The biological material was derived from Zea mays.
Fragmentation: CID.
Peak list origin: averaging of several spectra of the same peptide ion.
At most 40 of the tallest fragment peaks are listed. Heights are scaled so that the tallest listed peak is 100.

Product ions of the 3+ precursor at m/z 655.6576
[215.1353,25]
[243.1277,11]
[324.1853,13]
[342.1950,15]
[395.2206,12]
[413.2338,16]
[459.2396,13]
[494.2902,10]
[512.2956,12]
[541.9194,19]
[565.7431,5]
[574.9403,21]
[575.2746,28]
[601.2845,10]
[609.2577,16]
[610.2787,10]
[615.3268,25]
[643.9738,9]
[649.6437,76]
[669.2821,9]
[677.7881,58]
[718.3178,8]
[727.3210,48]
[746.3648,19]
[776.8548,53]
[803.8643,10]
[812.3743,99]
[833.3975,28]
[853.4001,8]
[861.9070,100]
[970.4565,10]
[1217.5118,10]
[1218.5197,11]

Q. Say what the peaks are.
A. y_15++ 861.9070 | y_14++ 812.3743 | precursor-H2O+++ 649.6437 | y_11++ 677.7881 | y_13++ 776.8548 | y_12++ 727.3210 | y_15+++ isotope 575.2746 | y_7 833.3975 | y_5 615.3268 | a_2 215.1353 | y_15+++ 574.9403 | y_6 746.3648 | y_14+++ 541.9194 | y_10++ 609.2577 | b_4 413.2338 | b_3 342.1950 | b_3-H2O 324.1853 | y_3 459.2396 | b_4-H2O 395.2206 | b_5 512.2956 | y_10 isotope 1218.5197 | b_2 243.1277 | y_10 1217.5118 | y_14-NH3++ 803.8643 | b_11-H2O++ 601.2845 | b_5-H2O 494.2902 | y_8 970.4565 | y_11-NH3++ 669.2821 | y_15-NH3++ 853.4001 | y_12-H2O++ 718.3178 | y_9++ 565.7431

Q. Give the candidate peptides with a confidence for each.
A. EIVAVVHSC(+57.02)HSMGVFHR
ID confidence: firm